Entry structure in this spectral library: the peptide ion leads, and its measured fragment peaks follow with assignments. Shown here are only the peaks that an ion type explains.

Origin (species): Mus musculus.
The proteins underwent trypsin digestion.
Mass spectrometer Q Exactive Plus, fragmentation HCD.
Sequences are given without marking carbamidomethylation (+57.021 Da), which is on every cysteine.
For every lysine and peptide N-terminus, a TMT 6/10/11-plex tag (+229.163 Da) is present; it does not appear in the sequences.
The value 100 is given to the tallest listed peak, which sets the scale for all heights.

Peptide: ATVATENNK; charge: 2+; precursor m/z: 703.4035
230.170=100 (whole tag), 273.211=12 (a1), 301.206=22 (b1), 374.258=4 (a2), 376.275=20 (y1), 402.254=22 (b2)
473.291=4 (y2-NH3), 473.327=4 (a3), 490.319=5 (y2), 501.321=17 (b3), 572.357=14 (b4), 604.360=5 (y3)
673.404=3 (b5), 733.397=4 (y4), 905.482=11 (y6)
Conf.: confident, 99%

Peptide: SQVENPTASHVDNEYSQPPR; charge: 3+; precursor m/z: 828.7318
110.071=100 (immonium H), 136.075=6 (immonium Y), 175.118=16 (y1), 197.102=15 (internal SH-CO), 209.139=12 (internal HV-CO), 225.097=17 (internal SH)
226.081=4 (internal EN-H2O), 230.169=20 (whole tag), 237.133=8 (internal HV), 244.092=6 (internal EN), 255.144=12 (y2-NH3), 272.170=6 (y2)
317.201=10 (b1), 324.165=5 (internal SHV), 352.163=4 (internal HVD), 352.196=32 (y3-NH3), 369.222=35 (y3), 445.259=30 (b2)
497.283=4 (y4), 516.332=8 (a3), 544.326=27 (b3), 584.312=9 (y5), 631.817=9 (b10-H2O++), 632.316=9 (b10-H2O++ M+1)
640.821=6 (b10++), 645.374=6 (a4), 671.309=7 (y11++), 671.811=7 (y11++ M+1), 673.368=42 (b4), 747.374=17 (y6)
759.417=7 (a5), 787.410=73 (b5), 823.060=5 (prec-NH3+++), 876.416=7 (y7), 985.516=8 (b7), 990.458=26 (y8)
1056.547=12 (b8), 1105.484=42 (y9), 1125.568=13 (b9-H2O), 1143.577=19 (b9), 1204.553=26 (y10), 1341.611=7 (y11)
1428.639=8 (y12), 1499.682=5 (y13)
Conf.: confident, 99%

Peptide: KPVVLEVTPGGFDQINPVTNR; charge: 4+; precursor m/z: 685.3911
101.071=8 (immonium Q), 120.080=39 (immonium F), 155.081=14 (internal PG), 169.133=12 (internal PV-CO), 175.118=20 (y1), 197.127=11 (internal PV)
212.102=32 (internal NP), 230.169=20 (whole tag), 244.091=11 (internal DQ), 263.101=6 (internal FD), 289.160=6 (y2), 293.667=9 (y5++)
311.169=5 (internal NPV), 359.169=8 (internal PGGF), 373.181=5 (y3-NH3), 390.207=15 (y3), 392.276=12 (b3++), 441.810=26 (b4++)
474.195=33 (internal PGGFD), 489.275=7 (y4), 498.352=32 (b5++), 562.873=100 (b6++), 569.300=6 (y5-NH3), 586.328=60 (y5)
587.425=20 (b1), 602.254=10 (internal PGGFDQ), 612.407=55 (b7++), 653.925=17 (b8-H2O++), 662.930=61 (b8++), 683.343=7 (y6-NH3)
700.369=51 (y6), 739.967=5 (b10++), 768.477=6 (b11++), 768.979=6 (b11++ M+1), 813.452=13 (y7), 882.611=6 (b4)
924.486=5 (y8-NH3), 941.509=5 (y8), 1124.738=10 (b6), 1223.805=6 (b7), 1324.853=8 (b8)
Conf.: confident, 99%

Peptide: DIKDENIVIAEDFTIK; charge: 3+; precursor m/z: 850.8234
102.055=4 (immonium E), 120.081=22 (immonium F), 157.133=5 (internal IA-CO), 173.092=4 (internal AE-CO), 185.128=5 (internal IA), 201.086=4 (internal AE)
213.159=4 (internal IV), 230.169=80 (whole tag), 345.196=15 (b1), 376.274=97 (y1), 408.270=5 (b3++), 430.286=4 (a2)
458.278=4 (b2), 465.785=41 (b4++), 489.358=27 (y2), 530.307=20 (b5++), 587.327=100 (b6++), 590.406=25 (y3)
643.869=74 (b7++), 693.404=66 (b8++), 737.473=25 (y4), 749.945=26 (b9++), 785.457=11 (b10++), 907.497=11 (b12++)
981.541=13 (y6), 1052.579=20 (y7), 1165.663=16 (y8), 1173.646=7 (b6), 1264.734=5 (y9), 1265.731=5 (y9 M+1)
Conf.: confident, 99%

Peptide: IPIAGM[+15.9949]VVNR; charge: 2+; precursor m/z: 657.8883
112.087=1 (immonium R-NH3), 158.092=2 (y1-NH3), 175.118=11 (y1), 230.169=100 (whole tag), 272.134=4 (y2-NH3), 282.179=2 (internal PIA)
289.160=2 (y2), 315.258=48 (a1), 339.200=2 (internal PIAG), 343.252=52 (b1), 371.201=2 (y3-NH3), 440.304=2 (b2)
487.296=2 (y4), 553.387=3 (b3), 624.424=2 (b4), 625.889=38 (prec-CH4SO++), 627.355=3 (y6-CH4SO), 681.445=4 (b5)
698.392=6 (y7-CH4SO), 764.484=3 (b6-CH4SO), 811.476=3 (y8-CH4SO), 828.477=1 (b6), 863.547=2 (b7-CH4SO), 908.525=58 (y9-CH4SO)
972.523=8 (y9)
Conf.: confident, 99%

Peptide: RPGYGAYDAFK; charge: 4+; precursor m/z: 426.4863
120.081=87 (immonium F), 136.075=41 (immonium Y), 230.169=21 (whole tag), 262.174=4 (y2++), 279.096=3 (internal YD), 359.248=2 (y1-NH3)
376.274=82 (y1), 380.717=7 (b5++), 416.236=25 (b6++), 497.767=15 (b7++), 523.344=24 (y2), 555.281=100 (b8++)
590.799=7 (b9++), 594.382=3 (y3), 743.401=4 (b5-NH3), 760.425=2 (b5), 803.468=2 (a6), 814.437=4 (b6-NH3)
831.462=4 (b6)
Conf.: confident, 99%